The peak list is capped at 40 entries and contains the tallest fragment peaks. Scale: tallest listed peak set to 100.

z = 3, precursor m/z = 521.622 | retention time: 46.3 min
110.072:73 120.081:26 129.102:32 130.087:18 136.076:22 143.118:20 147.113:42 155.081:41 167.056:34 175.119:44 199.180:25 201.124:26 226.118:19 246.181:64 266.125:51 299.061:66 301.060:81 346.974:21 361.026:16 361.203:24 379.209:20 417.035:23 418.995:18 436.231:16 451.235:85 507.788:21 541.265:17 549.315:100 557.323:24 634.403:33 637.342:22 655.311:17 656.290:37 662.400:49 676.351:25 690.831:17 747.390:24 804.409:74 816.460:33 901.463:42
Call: HQLLGIPGASLDDVK - very strong, 98%
Monoisotopic mass: 1561.8464 Da | Matched intensity: 58% | Backbone bonds with an ion: 9 of 14 | Source protein: Prephenate dehydratase (pheA, Q0RG47) | Location: 87-101 | Species: Frankia alni | Neutral mass: 1561.844 Da | Stretches of unproven order: H1-Q2, L4-G5, S10-D13
Fragment assignments:
110.07	imm H
129.10	y1-H2O
130.09	y1-NH3
147.11	y1
155.08	internal-PG
201.12	internal-SL
226.12	internal-PGA
246.18	y2
266.13	b2
379.21	b3
451.24	y9²⁺
541.27	internal-PGASLD
549.32	b5
634.40	a6
662.40	b6
676.35	y6
747.39	y7
804.41	y8
901.46	y9

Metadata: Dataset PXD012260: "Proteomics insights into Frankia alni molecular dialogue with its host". The biological source of the sample is Frankia alni ACN14a. Conditions of this sample: strain: ACN14a. Proteins were subjected to digestion with trypsin. The instrument used was Q Exactive.